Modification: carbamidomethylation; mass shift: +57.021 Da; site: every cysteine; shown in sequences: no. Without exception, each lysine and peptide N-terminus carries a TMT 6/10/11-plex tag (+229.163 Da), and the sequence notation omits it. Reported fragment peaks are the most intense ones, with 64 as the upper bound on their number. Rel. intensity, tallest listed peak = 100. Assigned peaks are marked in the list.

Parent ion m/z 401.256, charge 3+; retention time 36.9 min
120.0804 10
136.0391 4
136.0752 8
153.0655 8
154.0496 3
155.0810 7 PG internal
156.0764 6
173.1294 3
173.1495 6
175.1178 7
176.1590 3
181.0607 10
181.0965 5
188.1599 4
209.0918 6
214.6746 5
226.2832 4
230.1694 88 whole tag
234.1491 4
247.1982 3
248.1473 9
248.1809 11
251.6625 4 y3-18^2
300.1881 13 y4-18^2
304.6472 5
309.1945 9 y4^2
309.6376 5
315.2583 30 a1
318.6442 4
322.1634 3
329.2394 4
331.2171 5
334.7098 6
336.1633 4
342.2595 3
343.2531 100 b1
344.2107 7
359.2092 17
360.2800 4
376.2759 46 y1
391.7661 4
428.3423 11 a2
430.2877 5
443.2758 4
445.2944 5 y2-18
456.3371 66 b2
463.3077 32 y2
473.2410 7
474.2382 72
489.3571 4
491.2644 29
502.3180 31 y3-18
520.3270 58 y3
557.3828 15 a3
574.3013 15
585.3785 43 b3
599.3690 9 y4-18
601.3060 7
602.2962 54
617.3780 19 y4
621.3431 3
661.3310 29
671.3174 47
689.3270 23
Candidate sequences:
1) LIEPGSK (confidence 0.99)
Mods: only the fixed ones | Elemental formula: C49[13C]8H98N10[15N]2O15 | Share of listed intensity explained: 55% | Backbone bonds with an ion: 6 of 6 | From protein: Switch-associated protein 70 (SWAP70, Q9UH65) | Location: 547-553 | Organism: Homo sapiens | Neutral mass: 1200.746 Da

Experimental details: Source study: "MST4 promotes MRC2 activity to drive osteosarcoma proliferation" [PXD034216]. The sample was prepared from Homo sapiens. Experimental condition: strain: SaOS-2; material: osteosarcoma cells; tmt mix: MST4 overexpression and empty vector control, three replicates each. Protease for the digest: trypsin. Peptides were fragmented with HCD and the spectra were recorded on Orbitrap Fusion.